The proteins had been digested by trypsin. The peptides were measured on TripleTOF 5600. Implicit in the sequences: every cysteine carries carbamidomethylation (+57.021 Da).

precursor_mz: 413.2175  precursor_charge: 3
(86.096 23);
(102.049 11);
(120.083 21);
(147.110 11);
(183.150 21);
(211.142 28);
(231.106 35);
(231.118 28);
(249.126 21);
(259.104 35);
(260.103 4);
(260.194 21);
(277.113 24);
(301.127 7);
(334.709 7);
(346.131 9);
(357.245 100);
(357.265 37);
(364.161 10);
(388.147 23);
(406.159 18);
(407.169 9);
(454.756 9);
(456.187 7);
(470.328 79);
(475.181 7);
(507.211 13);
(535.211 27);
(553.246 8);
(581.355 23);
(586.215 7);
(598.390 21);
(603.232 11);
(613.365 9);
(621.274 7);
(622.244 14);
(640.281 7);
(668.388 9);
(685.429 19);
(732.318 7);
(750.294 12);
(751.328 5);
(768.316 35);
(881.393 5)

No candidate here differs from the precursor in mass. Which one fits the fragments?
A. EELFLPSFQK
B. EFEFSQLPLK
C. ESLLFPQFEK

Final answer: B, EFEFSQLPLK.

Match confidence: confident, 99%
Peaks accounted for: 357.25 = y3, 470.33 = y4, 259.10 = b2-H2O, 768.32 = b6, 211.14 = internal LP, 535.21 = b4-H2O, 277.11 = b2, 388.15 = b3-H2O, 581.36 = y5-NH3, 86.10 = immonium L/I, 249.13 = a2, 120.08 = immonium F, 598.39 = y5, 260.19 = y2, 685.43 = y6, 406.16 = b3, 622.24 = b5-H2O, 750.29 = b6-H2O, 147.11 = y1, 668.39 = y6-NH3, 334.71 = y6-NH3^2+, 881.39 = b7